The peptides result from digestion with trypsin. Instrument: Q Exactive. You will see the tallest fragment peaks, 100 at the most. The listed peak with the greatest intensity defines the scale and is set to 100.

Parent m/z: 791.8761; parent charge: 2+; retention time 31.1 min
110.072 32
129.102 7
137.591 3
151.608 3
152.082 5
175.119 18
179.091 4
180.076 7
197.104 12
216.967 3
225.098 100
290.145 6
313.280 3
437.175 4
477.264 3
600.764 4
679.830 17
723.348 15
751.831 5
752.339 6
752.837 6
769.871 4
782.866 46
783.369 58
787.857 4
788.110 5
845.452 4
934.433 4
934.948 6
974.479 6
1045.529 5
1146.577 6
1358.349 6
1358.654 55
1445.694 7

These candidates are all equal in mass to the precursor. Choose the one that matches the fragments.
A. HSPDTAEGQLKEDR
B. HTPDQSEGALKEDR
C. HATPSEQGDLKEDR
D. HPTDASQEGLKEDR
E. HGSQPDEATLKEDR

HSPDTAEGQLKEDR, candidate A. The number of matched b and y ions is 12 for A, 4 for B, 4 for C, 5 for D and 4 for E.

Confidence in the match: near certain, 99%
Labelled peaks: b2 = 225.10, parent-NH3(2+) = 783.37, y12 = 1358.65, parent-H2O(2+) = 782.87, immonium H = 110.07, y1 = 175.12, y12(2+) = 679.83, y13(2+) = 723.35, a2 = 197.10, y13 = 1445.69, y10 = 1146.58, y8 = 974.48, y2 = 290.15, y9 = 1045.53, y7 = 845.45, b4 = 437.18